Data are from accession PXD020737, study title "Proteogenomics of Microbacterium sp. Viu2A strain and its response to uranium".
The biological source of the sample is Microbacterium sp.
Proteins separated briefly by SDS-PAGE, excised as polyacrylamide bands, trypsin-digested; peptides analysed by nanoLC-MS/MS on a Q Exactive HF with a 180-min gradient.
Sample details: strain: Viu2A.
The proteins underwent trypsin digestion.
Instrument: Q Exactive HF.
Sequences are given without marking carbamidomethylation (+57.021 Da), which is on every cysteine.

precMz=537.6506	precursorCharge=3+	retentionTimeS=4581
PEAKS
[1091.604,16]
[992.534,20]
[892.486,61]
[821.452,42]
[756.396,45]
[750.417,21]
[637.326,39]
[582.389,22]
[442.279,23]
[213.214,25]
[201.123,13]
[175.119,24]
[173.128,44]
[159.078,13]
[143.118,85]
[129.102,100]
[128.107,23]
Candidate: GLKVIAHAALYEAVR - 90%
Molecular formula: C74H123N21O19
Mass error: -0.3 ppm
Matched intensity: 47%
Bonds covered: 6 of 14
Neutral mass: 1609.930 Da
Order not shown by the fragments: G1-A6, Y11-V14
Annotation: a2 = 143.118, y1 = 175.119, b6 = 582.389, y5 = 637.326, y6 = 750.417, y7 = 821.452, y8 = 892.486